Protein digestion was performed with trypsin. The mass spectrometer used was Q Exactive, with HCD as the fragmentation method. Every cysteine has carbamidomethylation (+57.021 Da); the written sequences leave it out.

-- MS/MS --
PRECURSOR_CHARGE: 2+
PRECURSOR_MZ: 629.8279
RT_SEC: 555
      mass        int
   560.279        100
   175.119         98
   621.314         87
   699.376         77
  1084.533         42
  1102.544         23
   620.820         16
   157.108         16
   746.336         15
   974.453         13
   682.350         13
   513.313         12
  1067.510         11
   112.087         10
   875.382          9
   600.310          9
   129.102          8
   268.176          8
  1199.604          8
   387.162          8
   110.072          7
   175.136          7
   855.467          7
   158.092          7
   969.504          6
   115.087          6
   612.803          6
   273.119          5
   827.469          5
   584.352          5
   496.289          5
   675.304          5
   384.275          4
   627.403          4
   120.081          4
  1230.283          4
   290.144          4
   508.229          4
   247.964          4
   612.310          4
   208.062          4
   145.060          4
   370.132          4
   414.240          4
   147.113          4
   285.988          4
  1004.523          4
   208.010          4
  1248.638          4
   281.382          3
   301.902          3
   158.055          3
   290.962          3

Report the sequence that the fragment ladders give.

The 2+ precursor ion, m/z 629.8279, has neutral mass 1257.641 Da.

y ions in order from the C-terminus, measured from water plus a proton (19.018):
y1 175.119: +156.101 = R
y2 290.144: +115.025 = D
y 560.279: +270.135 = a gap that could be N + R
y 675.304: +115.025 = D
y 746.336: +71.032 = A
y 875.382: +129.046 = E
y 974.453: +99.071 = V
y 1102.544: +128.091 = K
Step from the final y ion to the whole peptide (MH+): 156.10 = R

b series, N-terminal end first, starting from the mass of a proton (1.007):
b 384.275: +383.268 = an unresolved gap
b 513.313: +129.038 = E
b 584.352: +71.039 = A
b 699.376: +115.024 = D
b 855.467: +156.091 = a gap that could be R, or G + V
b 969.504: +114.037 = N
b 1084.533: +115.029 = D
Spacing between the final b ion and MH+ minus water: 156.10 = R

That gives RKVEAD[156.091]NDR; these steps do not settle the rest.

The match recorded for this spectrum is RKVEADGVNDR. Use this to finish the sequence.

156.091 Da is GV, whose residues add up to 156.090.
Whole peptide: calculated 1257.643 Da, measured 1257.641.

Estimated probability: 99%
What each peak is:
ion	m/z
imm R-NH3	112.087
y(1)-H2O+	157.108
y(1)-NH3+	158.092
y(1)+	175.119
b(2)-NH3+	268.176
y(2)-NH3+	273.119
y(2)+	290.144
b(3)+	384.275
y(3)-NH3+	387.162
b(4)-NH3+	496.289
b(4)+	513.313
y(5)+	560.279
b(5)+	584.352
prec-H2O++	620.820
prec-NH3++	621.314
y(6)+	675.304
b(6)-NH3+	682.350
b(6)+	699.376
y(7)+	746.336
a(8)+	827.469
b(8)+	855.467
y(8)+	875.382
b(9)+	969.504
y(9)+	974.453
b(10)-NH3+	1067.510
b(10)+	1084.533
y(10)+	1102.544